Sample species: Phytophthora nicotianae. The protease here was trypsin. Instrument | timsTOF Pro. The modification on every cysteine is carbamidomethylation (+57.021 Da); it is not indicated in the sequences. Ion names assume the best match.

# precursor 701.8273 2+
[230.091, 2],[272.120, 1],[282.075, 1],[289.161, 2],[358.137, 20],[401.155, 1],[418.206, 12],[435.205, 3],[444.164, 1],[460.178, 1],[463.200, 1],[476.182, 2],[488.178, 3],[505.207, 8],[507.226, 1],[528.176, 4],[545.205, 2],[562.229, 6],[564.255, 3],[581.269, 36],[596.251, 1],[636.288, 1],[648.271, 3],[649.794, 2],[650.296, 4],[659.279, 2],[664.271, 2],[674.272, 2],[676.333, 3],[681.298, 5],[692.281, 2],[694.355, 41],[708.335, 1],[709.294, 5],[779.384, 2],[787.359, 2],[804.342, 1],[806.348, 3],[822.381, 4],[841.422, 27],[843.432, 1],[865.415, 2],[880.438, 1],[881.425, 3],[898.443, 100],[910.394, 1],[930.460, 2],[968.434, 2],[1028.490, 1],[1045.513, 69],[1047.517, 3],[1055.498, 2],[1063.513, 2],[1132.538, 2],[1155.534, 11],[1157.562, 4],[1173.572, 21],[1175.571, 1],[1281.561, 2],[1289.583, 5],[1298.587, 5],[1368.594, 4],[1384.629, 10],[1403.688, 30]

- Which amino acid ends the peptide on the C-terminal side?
  R, arginine.

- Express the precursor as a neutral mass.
  Using (m/z − 1.00728) × 2, the mass is 1401.640 Da.

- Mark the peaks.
  898.44: y7
1045.51: y8
694.36: y5
581.27: y4
841.42: y6
1173.57: y9
358.14: b3
418.21: y3
505.21: b4
562.23: b5
681.30: a6
709.29: b6
822.38: b7
488.18: b4-17
881.43: y7-17
545.21: b5-17
289.16: y2
1028.49: y8-17
880.44: y7-18
636.29: y10-17(2+)

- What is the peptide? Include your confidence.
  NDQFGFLYENR, probability 99%

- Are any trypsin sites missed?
  None present.

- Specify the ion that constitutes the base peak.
  The signal at m/z 898.443 is annotated y7: the last 7 residues (GFLYENR), charge 1+.

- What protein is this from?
  Histone-binding protein (AM587_10013844, W2GPY7), residues 7 to 17.

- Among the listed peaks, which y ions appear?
  y2, y3, y4, y5, y6, y7, y8 and y9.